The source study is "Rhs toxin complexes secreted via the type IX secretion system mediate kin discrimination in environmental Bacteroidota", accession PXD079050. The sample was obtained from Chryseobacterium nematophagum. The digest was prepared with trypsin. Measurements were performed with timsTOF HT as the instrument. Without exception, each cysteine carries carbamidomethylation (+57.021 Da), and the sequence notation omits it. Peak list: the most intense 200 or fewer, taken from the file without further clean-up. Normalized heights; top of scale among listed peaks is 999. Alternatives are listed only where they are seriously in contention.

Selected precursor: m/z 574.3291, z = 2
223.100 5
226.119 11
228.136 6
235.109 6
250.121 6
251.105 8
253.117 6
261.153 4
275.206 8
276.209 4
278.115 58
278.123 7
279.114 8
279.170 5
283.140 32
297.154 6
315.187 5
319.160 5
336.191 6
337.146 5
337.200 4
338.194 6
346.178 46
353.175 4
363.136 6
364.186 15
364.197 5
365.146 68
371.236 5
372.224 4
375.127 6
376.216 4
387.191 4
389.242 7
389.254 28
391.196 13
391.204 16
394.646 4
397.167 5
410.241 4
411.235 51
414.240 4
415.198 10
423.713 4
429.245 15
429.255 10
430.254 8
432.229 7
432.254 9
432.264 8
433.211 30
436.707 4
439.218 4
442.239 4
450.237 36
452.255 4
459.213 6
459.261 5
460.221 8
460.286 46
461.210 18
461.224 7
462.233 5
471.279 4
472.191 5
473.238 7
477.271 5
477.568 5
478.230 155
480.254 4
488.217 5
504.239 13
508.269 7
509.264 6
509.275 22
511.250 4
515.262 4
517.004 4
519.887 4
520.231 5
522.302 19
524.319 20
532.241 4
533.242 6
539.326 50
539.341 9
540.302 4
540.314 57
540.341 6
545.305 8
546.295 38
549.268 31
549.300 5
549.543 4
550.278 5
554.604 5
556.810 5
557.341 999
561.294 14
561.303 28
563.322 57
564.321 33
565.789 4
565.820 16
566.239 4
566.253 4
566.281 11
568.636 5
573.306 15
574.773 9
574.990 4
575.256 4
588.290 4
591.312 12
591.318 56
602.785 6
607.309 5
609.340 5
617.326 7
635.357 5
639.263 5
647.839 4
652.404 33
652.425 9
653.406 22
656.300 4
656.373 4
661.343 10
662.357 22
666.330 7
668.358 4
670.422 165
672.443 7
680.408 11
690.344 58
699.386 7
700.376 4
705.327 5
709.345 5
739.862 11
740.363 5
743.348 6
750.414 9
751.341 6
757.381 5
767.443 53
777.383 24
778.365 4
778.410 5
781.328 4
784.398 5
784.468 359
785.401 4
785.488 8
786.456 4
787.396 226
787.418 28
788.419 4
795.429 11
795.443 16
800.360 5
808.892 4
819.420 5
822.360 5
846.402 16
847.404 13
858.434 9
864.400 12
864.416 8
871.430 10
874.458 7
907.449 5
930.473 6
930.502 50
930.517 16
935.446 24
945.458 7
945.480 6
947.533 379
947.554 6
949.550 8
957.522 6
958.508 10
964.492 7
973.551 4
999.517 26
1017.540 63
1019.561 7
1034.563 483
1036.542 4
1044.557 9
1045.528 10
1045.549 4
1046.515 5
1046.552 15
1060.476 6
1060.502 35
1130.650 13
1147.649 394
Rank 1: ISYNIPANKK (firm)
Chemical formula: C52H86N14O15
Bond coverage: 8 of 9
Protein: Lipoprotein (D1632_13195, A0A3M7L8L6)
Protein's organism: Chryseobacterium nematophagum
Precursor neutral mass: 1146.644 Da
Order not shown by the fragments: none
Peak labels:
y2 275.206
y3 389.254
y4 460.286
y5 557.341
y6 670.422
y7 784.468
y8 947.533
y9 1034.563
b3 364.186
b4 478.230
b5 591.312
y3-NH3 372.224
y5-NH3 540.314
y7-NH3 767.443
y8-NH3 930.502
y9-NH3 1017.540
y9-NH3^2 509.275
b3-H2O 346.178
b4-H2O 460.221
a3 336.191
a4 450.237
a5 563.322
prec-NH3^2 565.820
prec 1147.649
internal-NI 228.136
internal-YN-CO 250.121
internal-SY 251.105
internal-YN 278.115
internal-PAN 283.140
internal-SYN 365.146
internal-PANK 411.235
a5 isotope 564.321
Likely co-fragmented peptide: KDFSAIDSAPEEKER/3 at m/z 574.62, with b3 391.196, y3 432.254, b5 549.268, y4 561.303, y5 690.344, b7 777.383, y6 787.396, y7 858.434, b8 864.416, b9 935.446, y8 945.458